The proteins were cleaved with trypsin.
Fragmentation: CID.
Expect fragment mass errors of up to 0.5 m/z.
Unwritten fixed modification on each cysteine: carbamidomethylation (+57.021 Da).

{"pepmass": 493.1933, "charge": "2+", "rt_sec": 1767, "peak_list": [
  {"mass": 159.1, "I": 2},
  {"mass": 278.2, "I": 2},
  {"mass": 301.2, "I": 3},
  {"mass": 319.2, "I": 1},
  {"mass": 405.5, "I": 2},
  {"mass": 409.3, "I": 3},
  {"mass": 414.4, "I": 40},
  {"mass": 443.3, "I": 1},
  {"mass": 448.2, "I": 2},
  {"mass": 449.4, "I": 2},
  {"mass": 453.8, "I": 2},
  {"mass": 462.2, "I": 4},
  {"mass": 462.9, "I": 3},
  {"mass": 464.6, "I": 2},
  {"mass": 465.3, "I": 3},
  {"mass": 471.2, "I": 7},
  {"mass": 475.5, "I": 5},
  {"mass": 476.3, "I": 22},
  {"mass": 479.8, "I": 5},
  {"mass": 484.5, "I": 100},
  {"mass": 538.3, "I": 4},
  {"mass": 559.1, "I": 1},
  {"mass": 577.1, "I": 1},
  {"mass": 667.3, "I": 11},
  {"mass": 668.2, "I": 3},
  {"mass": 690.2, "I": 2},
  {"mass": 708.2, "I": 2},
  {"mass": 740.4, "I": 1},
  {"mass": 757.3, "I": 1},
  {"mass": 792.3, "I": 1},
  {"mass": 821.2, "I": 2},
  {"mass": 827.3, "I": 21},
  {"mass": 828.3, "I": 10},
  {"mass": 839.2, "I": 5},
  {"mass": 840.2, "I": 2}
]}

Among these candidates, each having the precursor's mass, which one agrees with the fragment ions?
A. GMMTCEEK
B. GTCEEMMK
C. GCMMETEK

Choice B, GTCEEMMK.

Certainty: 99%
Explained peaks: 159.1 (b2), 278.2 (y2), 301.2 (b3-H2O), 409.3 (y3), 414.4 (y6 2+), 448.2 (b4), 484.5 (precursor-H2O 2+), 538.3 (y4), 559.1 (b5-H2O), 667.3 (y5), 668.2 (y5 13C), 708.2 (b6), 827.3 (y6), 828.3 (y6 13C), 839.2 (b7), 840.2 (b7 13C)